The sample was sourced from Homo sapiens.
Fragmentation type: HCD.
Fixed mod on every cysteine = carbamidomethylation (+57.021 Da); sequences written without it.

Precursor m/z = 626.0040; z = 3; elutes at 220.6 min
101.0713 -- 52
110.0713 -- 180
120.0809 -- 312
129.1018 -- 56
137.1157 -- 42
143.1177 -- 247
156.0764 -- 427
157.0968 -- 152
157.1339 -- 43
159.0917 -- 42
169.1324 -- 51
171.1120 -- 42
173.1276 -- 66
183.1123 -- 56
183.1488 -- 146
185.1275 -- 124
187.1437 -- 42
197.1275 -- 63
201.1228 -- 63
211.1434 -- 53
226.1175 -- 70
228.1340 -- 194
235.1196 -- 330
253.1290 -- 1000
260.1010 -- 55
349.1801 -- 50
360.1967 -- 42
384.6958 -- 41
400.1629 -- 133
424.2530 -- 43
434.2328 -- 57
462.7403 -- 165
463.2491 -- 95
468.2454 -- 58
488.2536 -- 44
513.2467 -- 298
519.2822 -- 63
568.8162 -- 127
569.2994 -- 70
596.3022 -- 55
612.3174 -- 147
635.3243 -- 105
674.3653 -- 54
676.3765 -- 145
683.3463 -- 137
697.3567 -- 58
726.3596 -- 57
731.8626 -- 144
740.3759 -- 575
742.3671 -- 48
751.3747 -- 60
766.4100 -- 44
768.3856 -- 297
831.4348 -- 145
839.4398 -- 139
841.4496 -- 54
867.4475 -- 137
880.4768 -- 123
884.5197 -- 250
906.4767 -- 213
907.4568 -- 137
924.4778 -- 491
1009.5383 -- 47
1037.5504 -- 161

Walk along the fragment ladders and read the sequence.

A neutral mass of 1874.990 Da follows from the precursor at m/z 626.0040 with charge 3+.

y ladder, starting at 19.018 for water plus a proton, read from the C-terminus:
y1 156.0764: +137.0586 = H
y2 253.1290: +97.0526 = P
y3 400.1629: +147.0339 = M(+15.99)
y4 513.2467: +113.0838 = L/I
y5 612.3174: +99.0707 = V
y6 683.3463: +71.0289 = A
y7 740.3759: +57.0296 = G
y8 839.4398: +99.0639 = V
y10 1009.5383: +170.0985 = a gap, perhaps A + V, or G + L/I
Intact peptide (MH+) less the final y ion: 866.46 = a gap of unknown composition

b ladder from the N-terminus, baseline proton = 1.007:
b 569.2994: +568.2921 = a gap of unknown composition
b 697.3567: +128.0573 = Q
b 768.3856: +71.0289 = A
b 867.4475: +99.0619 = V
b 924.4778: +57.0303 = G
b 1037.5504: +113.0726 = L/I

So far the sequence reads [568.2921]QAVGLVGAVLM(ox)PH, with masses in place of the unread parts. Leu and Ile weigh the same, so both are written L.

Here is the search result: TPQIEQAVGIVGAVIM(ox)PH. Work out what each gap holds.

- TPQIE: calculated 568.286, observed 568.2921
Calculated mass 1874.992 Da; observed 1874.990 Da.

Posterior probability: 0.98
Ion assignments: 101.07 -> immonium Q, 110.07 -> immonium H, 129.10 -> internal VG-28, 156.08 -> y1, 157.10 -> internal VG, 171.11 -> a2, 226.12 -> internal PQ, 228.13 -> internal AVG, 235.12 -> y2-18, 253.13 -> y2, 360.20 -> internal VIM(ox), 400.16 -> y3, 468.25 -> internal PQIE, 513.25 -> y4, 569.30 -> b5, 596.30 -> internal PQIEQ, 612.32 -> y5, 676.38 -> y7-64, 683.35 -> y6, 697.36 -> b6, 740.38 -> y7, 751.37 -> b7-17, 766.41 -> y15-18(2+), 768.39 -> b7, 839.44 -> y8, 867.45 -> b8, 906.48 -> b9-18, 907.46 -> b9-17, 924.48 -> b9, 1009.54 -> y10, 1037.55 -> b10